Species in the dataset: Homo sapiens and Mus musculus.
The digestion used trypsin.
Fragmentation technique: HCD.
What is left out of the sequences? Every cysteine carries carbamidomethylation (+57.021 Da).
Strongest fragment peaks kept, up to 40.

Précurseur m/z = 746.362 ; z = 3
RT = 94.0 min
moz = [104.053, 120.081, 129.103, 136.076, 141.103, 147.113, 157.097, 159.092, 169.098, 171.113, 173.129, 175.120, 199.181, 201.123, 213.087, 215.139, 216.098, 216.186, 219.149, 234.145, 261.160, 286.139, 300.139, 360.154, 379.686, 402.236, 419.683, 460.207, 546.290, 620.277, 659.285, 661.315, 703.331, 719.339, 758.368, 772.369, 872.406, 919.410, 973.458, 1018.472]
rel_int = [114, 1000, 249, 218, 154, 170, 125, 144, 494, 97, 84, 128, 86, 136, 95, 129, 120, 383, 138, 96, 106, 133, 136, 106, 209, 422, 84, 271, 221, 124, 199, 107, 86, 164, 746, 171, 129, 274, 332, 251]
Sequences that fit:
* PAMPFDLM(+15.99)VFVTNPDGSPASK: confident
Elemental formula: C100H153N23O31S2
Theoretical neutral mass: 2236.0544 Da
Explained intensity: 75%
From protein: Complement C3 (C3, P01027)
Species: Mus musculus
Order not shown by the fragments: P1-A2, P4-D6, F10-V11, G16-S17, P18-A19
Ion assignments:
y1: 147.11
y2: 234.15
y4: 402.24
y6: 546.29
y7: 661.32
y8: 758.37
y8^2+: 379.69
y9: 872.41
y10: 973.46
b2: 169.10
b3: 300.14
b6: 659.29
b7: 772.37
b8: 919.41
b9: 1018.47
y1-H2O: 129.10
a2: 141.10
VT-CO internal: 173.13
VT internal: 201.12
PD internal: 213.09
TN internal: 216.10
PFD internal: 360.15
PFDLM(+15.99) internal: 620.28
PFDLM(+15.99)V internal: 719.34
Imm-M: 104.05
Imm-F: 120.08